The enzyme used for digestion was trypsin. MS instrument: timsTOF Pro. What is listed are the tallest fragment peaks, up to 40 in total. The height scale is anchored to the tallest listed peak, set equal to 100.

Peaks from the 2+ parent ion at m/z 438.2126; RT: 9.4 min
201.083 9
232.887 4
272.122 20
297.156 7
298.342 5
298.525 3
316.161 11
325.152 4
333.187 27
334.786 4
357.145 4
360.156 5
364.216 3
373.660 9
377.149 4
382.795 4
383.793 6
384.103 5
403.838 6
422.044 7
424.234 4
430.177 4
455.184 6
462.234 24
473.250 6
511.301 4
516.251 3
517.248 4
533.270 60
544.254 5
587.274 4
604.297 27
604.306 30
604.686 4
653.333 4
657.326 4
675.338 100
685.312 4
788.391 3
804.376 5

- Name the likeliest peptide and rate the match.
  #1 AEAAAESAR (prob. 0.99)

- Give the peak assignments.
  - y(7), 675.338
- y(5), 533.270
- y(6), 604.306
- y(3), 333.187
- y(4), 462.234
- b(3), 272.122
- y(3)-NH3, 316.161
- b(2), 201.083
- y(8), 804.376
- b(4)-H2O, 325.152
- y(6)-NH3, 587.274
- y(7)-H2O, 657.326
- y(5)-NH3, 516.251